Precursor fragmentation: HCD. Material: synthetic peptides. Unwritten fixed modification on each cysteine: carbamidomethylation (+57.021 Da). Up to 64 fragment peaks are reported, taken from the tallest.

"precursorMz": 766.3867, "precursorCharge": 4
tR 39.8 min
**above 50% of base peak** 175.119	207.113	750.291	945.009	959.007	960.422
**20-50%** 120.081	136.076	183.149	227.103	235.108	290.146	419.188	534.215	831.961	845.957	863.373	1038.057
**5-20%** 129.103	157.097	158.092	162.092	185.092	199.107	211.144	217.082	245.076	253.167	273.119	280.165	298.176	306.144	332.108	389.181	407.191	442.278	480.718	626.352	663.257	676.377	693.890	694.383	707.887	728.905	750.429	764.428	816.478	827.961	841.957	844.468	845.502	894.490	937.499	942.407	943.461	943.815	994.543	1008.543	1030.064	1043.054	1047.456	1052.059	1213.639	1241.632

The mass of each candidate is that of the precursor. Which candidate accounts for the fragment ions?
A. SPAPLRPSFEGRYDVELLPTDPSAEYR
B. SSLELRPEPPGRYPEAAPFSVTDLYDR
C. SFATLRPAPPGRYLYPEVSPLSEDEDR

Candidate C, SFATLRPAPPGRYLYPEVSPLSEDEDR.

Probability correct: 99%
Peaks accounted for: y1+ (175.119) | y2+ (290.146) | y3+ (419.188) | y4+ (534.215) | y5+ (663.257) | y6+ (750.291) | y7+ (863.373) | y8+ (960.422) | y8++ (480.718) | y9+ (1047.456) | b2+ (235.108) | b3+ (306.144) | b4+ (407.191) | b6+ (676.377) | b8+ (844.468) | b12++ (626.352) | b13++ (707.887) | b14++ (764.428) | b15++ (845.957) | b16++ (894.490) | b17++ (959.007) | b18++ (1008.543) | b19++ (1052.059) | y1-NH3+ (158.092) | y2-NH3+ (273.119) | y8-H2O+ (942.407) | b4-H2O+ (389.181) | b19-H2O++ (1043.054) | a2+ (207.113) | a8+ (816.478) | internal-SP-CO (157.097) | internal-PL-CO (183.149) | internal-SP (185.092) | internal-PE-CO (199.107) | internal-PL (211.144) | internal-SE (217.082) | internal-PE (227.103) | internal-ED (245.076) | internal-SPL-H2O (280.165) | internal-SPL (298.176) | internal-SED (332.108) | internal-ATLR (442.278) | immonium F (120.081) | immonium Y (136.076)